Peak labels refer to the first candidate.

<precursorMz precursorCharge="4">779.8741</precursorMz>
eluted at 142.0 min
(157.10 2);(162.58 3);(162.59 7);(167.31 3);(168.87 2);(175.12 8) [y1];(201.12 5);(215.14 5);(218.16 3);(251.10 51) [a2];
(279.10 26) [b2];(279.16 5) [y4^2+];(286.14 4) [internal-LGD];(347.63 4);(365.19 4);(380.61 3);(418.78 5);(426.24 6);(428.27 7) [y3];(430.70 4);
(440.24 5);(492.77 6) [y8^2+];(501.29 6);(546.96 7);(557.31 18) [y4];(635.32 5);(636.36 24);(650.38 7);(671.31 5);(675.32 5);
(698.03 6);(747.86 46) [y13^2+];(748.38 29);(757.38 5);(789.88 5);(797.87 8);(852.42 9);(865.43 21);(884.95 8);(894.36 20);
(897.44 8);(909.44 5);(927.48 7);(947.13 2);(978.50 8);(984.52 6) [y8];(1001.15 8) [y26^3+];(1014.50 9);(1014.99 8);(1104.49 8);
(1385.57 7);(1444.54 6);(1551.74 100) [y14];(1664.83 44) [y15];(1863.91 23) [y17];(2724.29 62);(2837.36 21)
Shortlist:
  DYLGDFIEHYAQLGPSNPDIAQDEPRR (prob. 0.90)
PTMs: none; Calculated monoisotopic mass: 3115.4635 Da; Share of listed intensity explained: 48%; Cleavages seen: 10 of 26; Observed mass: 3115.467 Da; Residues the ladder does not order: L3-Y10, A11-Q12, P15-D19, I20-D23, P25-R26

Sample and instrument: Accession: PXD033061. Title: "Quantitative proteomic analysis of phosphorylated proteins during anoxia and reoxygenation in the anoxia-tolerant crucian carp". Sample origin: Carassius carassius. Experimental condition: material: brain; extract: phosphopeptides (TiO2 enrichment). Enzyme used for proteolysis: trypsin. Instrument | Q Exactive.